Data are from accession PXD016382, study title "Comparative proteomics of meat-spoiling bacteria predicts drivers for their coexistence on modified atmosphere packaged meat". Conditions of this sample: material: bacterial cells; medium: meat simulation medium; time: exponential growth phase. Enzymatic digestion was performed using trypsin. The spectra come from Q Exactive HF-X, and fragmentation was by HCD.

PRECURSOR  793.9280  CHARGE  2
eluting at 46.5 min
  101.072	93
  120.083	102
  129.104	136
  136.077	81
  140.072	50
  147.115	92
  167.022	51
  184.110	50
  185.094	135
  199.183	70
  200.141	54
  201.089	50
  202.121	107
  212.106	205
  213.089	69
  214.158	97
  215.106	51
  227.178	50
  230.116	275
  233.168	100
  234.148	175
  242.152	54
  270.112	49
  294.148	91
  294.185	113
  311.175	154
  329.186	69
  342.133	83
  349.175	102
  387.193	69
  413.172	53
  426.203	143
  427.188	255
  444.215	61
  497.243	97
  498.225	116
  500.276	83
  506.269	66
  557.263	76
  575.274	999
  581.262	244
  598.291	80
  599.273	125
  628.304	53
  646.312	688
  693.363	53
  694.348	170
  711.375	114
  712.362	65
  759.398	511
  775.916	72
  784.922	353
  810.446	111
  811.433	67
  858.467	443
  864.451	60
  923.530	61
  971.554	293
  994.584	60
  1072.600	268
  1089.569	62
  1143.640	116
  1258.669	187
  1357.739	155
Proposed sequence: QTVDATLVIAPEDSK (prob. 0.99)
Mods: none
Bonds covered: 12 of 14
Observed mass: 1585.841 Da
Marked peaks: a1+ (101.072), y1-H2O+ (129.104), y1+ (147.115), a2+ (202.121), b2-H2O+ (212.106), b2-NH3+ (213.089), VD internal (215.106), b2+ (230.116), y2+ (234.148), b3-H2O+ (311.175), b3+ (329.186), PED internal (342.133), y3+ (349.175), TVDA internal (387.193), APED internal (413.172), b4-H2O+ (426.203), b4-NH3+ (427.188), b4+ (444.215), b5-H2O+ (497.243), b5-NH3+ (498.225), y5-H2O+ (557.263), y5+ (575.274), b6-H2O+ (598.291), b6-NH3+ (599.273), y6-H2O+ (628.304), y6+ (646.312), b7-H2O+ (711.375), b7-NH3+ (712.362), y7+ (759.398), parent-H2O++ (784.922), b8-H2O+ (810.446), b8-NH3+ (811.433), y8+ (858.467), b9-H2O+ (923.530), y9+ (971.554), y10+ (1072.600), y11+ (1143.640), y12+ (1258.669), y13+ (1357.739)